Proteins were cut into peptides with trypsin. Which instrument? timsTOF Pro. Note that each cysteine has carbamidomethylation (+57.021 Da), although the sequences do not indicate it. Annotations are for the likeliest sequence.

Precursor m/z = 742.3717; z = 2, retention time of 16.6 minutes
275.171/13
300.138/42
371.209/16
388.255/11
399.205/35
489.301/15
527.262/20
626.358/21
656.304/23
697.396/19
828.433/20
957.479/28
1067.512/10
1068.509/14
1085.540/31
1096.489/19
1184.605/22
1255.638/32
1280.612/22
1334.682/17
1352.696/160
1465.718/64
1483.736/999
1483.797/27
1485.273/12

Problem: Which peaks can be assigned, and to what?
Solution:
m/z 275.171: y3 +AGK
m/z 388.255: y4 +L
m/z 489.301: y5 +T
m/z 626.358: y6 +H
m/z 697.396: y7 +A
m/z 828.433: y8 +M
m/z 957.479: y9 +E
m/z 1085.540: y10 +Q
m/z 1184.605: y11 +V
m/z 1255.638: y12 +A
m/z 1352.696: y13 +P
m/z 300.138: b3 +MPA
m/z 399.205: b4 +V
m/z 527.262: b5 +Q
m/z 656.304: b6 +E
m/z 1096.489: b10
m/z 1280.612: b12 +LA
m/z 1068.509: y10-NH3
m/z 1334.682: y13-H2O
m/z 371.209: a4
m/z 1483.736: parent

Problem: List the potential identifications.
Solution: MPAVQEMAHTLAGK
Estimated probability: 99%

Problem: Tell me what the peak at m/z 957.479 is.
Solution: The signal at m/z 957.479 is annotated y9: the last 9 residues (EMAHTLAGK), charge 1+.

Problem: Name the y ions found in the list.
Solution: y3, y4, y5, y6, y7, y8, y9, y10, y11, y12 and y13.